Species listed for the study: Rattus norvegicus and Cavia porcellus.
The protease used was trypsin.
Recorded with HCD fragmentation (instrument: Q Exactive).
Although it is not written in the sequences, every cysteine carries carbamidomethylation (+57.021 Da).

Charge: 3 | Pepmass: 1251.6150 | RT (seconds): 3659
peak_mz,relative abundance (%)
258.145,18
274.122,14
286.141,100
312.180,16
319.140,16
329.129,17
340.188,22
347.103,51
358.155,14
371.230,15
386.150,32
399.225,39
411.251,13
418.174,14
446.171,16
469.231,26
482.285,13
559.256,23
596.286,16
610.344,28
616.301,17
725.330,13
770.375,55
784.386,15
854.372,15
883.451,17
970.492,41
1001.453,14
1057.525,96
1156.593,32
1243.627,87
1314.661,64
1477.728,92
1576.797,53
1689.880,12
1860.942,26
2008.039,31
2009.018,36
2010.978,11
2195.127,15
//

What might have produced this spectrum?
  ADVLCPAGCPLEEFSVFGNIVYASVSSICGAAVHR [almost certain]

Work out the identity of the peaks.
ion	m/z
a3	258.145
int(LC)	274.122
b3	286.141
y2	312.180
int(FGN)	319.140
int(CPA)	329.129
int(PLE)	340.188
a4	371.230
int(CPAG)	386.150
b4	399.225
y3	411.251
int(SICG)	418.174
int(PLEE)	469.231
y4	482.285
b5	559.256
int(PAGCPL)	596.286
y6	610.344
int(PLEEF)	616.301
y7	770.375
y8	883.451
y9	970.492
y10	1057.525
y11	1156.593
y12	1243.627
y13	1314.661
y14	1477.728
y15	1576.797
y16	1689.880
y18	1860.942

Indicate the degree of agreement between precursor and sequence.
The m/z should be 1251.6005 in theory, so the error is +11.6 ppm.

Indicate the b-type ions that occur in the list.
b3, b4 and b5.

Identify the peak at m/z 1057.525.
What appears at m/z 1057.525 is y10, namely the last 10 residues (SSICGAAVHR), charge 1+.

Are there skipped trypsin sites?
No missed sites.